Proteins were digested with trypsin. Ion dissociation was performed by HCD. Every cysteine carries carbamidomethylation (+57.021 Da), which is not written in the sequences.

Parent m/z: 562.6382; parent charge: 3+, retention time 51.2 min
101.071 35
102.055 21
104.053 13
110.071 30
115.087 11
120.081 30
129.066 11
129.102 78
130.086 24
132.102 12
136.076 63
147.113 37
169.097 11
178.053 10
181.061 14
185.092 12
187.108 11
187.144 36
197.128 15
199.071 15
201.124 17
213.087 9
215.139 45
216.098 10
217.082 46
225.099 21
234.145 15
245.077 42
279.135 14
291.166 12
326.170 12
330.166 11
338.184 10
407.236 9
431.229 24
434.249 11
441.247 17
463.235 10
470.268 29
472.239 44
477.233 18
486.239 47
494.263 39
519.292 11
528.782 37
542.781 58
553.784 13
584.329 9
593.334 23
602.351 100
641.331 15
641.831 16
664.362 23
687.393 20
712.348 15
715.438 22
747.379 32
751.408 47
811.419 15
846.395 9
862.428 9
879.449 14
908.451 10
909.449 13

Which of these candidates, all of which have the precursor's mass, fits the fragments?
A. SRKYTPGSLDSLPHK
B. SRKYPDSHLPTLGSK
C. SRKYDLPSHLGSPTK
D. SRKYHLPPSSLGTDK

SRKYPDSHLPTLGSK, candidate B.

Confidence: 99%
Fragment matches: 110.071 imm(H); 129.102 y1-H2O; 130.086 y1-NH3; 136.076 imm(Y); 147.113 y1; 234.145 y2; 291.166 y3; 338.184 int(SHL); 470.268 y9++; 477.233 b8-H2O++; 486.239 b8++; 542.781 b9++; 602.351 y6; 641.831 b11++; 715.438 y7; 747.379 b6